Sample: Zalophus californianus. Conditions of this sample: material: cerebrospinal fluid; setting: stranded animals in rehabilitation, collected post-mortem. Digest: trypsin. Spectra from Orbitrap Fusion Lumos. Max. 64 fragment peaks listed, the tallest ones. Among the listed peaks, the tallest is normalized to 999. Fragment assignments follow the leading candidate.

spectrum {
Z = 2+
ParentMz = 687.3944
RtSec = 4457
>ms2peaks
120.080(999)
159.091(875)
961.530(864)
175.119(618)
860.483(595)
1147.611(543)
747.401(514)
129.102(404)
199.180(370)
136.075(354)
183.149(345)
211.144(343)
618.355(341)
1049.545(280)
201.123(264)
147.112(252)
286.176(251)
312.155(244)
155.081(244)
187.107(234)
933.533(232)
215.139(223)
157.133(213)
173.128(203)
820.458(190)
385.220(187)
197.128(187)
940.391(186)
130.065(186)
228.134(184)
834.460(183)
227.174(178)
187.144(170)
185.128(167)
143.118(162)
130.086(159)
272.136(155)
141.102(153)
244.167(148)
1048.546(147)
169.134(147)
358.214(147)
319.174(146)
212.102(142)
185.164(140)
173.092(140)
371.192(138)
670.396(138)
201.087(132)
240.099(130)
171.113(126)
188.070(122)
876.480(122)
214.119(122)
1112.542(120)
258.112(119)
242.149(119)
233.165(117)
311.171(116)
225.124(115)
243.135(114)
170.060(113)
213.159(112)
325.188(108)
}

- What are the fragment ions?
  imm W (159.091), y9 (961.530), y1 (175.119), y8 (860.483), y10 (1147.611), y7 (747.401), a2 (199.180), y6 (618.355), b2 (227.174), y3 (319.174)

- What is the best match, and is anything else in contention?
  1) LLWTLESLVSGR	secure, 99%

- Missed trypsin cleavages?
  There are none.

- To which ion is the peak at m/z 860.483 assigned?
  At m/z 860.483: y8, corresponding to the last 8 residues (LESLVSGR), charge 1+.

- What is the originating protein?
  Aldehyde dehydrogenase family 16 member A1 (ALDH16A1, A0A6J2F2J0), residues 118 to 129.